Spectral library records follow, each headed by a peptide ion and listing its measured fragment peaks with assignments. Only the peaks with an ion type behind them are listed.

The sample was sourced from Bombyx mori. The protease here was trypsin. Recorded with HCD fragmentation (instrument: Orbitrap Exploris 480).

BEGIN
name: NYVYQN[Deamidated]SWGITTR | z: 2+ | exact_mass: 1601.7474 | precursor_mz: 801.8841
         ProductMz  RelativeIntensity                Ion
--------------------------------------------------------
          158.0934                 20            y_1-NH3
          159.0927                 36              Imm-W
          171.1132                 15        GI internal
          175.1195                175                y_1
          215.1403                 17        IT internal
          235.1445                125     YV-CO internal
          244.0937                 18 QN[Deamidated] internal
          250.1190                999                a_2
          261.0885                 56            b_2-NH3
          263.1382                 54        YV internal
          276.1673                 33                y_2
          278.1140                685                b_2
          292.1302                 54        YQ internal
          349.1893                 26                a_3
          359.1689                 62            b_3-H2O
          360.1591                 61            b_3-NH3
          391.1989                 19       VYQ internal
          490.2966                 34                y_4
          494.1885                 15 YQN[Deamidated]S internal
          523.2539                 35          y_9-H2O²⁺
          540.2488                 18                b_4
          547.3226                 99                y_5
          716.3737                 16            y_6-NH3
          733.4042                120                y_6
          820.4331                512                y_7
          917.4556                 39            y_8-H2O
          918.4309                 52            y_8-NH3
          935.4606                573                y_8
         1046.4952                113            y_9-NH3
         1063.5200                370                y_9
         1208.5632                 39           y_10-H2O
         1209.5718                 57   y_10-H2O isotope
         1226.5825                638               y_10
         1325.6512                209               y_11
END
Match confidence: 99%